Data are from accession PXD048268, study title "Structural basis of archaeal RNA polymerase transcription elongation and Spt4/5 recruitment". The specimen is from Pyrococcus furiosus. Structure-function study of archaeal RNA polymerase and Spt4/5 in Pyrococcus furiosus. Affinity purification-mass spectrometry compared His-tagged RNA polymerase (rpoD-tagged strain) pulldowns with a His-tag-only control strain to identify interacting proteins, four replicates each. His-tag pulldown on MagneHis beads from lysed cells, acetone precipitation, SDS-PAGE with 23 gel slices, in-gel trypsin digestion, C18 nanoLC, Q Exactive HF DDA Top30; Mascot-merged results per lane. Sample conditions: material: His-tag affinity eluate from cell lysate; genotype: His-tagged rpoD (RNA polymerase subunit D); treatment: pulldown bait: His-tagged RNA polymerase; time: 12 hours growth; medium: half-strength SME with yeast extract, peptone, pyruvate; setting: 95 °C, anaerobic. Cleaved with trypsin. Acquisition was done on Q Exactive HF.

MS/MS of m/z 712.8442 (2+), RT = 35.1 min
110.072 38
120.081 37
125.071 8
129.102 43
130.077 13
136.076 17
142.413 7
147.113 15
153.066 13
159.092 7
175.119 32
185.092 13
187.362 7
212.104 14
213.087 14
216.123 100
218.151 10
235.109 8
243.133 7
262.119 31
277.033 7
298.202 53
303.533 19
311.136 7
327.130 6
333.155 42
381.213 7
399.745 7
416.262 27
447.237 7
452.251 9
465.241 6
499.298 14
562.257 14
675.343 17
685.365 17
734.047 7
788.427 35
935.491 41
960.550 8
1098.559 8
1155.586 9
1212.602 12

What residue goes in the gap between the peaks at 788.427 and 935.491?
The residue mass of phenylalanine (F) is 147.068, which matches the gap of 147.064.

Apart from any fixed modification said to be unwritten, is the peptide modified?
No.

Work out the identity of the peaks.
175.119 -> y1, 562.257 -> y5, 675.343 -> y6, 788.427 -> y7, 935.491 -> y8, 1098.559 -> y9, 1155.586 -> y10, 1212.602 -> y11, 213.087 -> b2, 327.130 -> b4, 185.092 -> a2, 212.104 -> internal PGG, 120.081 -> imm F, 136.076 -> imm Y

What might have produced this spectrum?
DPGGYFIINGSER (99%)